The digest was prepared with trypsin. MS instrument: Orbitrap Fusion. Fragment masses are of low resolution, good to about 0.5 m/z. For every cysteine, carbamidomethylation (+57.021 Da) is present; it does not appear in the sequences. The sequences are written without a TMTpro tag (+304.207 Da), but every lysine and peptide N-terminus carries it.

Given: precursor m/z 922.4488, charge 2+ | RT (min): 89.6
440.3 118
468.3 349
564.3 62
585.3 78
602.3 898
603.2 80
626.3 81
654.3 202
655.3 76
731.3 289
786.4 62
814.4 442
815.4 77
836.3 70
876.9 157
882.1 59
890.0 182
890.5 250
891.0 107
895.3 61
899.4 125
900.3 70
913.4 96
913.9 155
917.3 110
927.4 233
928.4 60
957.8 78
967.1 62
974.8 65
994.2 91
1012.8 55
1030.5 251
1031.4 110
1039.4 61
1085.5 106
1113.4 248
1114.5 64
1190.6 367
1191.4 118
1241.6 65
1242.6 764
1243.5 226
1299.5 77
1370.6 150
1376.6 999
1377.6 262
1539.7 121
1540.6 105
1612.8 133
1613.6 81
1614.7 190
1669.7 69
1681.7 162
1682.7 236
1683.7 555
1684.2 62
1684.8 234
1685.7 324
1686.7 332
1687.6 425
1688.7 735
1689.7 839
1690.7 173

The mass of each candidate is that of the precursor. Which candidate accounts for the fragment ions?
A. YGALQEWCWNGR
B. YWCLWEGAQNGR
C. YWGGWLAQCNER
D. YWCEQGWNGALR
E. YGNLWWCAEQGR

B

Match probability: 0.99
Fragment assignments:
440.3: a1
468.3: b1
585.3: y6-NH3
602.3: y6
603.2: y6 isotope
626.3: a2
654.3: b2
655.3: b2 isotope
731.3: y7
786.4: a3
814.4: b3
815.4: b3 isotope
899.4: a4 or y8-H2O
913.4: parent-H2O^2+
917.3: y8
927.4: b4
928.4: b4 isotope
1030.5: y9
1031.4: y9 isotope
1085.5: a5
1113.4: b5
1114.5: b5 isotope
1190.6: y10
1191.4: y10 isotope
1242.6: b6
1243.5: b6 isotope
1299.5: b7
1370.6: b8
1376.6: y11
1377.6: y11 isotope
1612.8: b10
1613.6: b10 isotope
1669.7: b11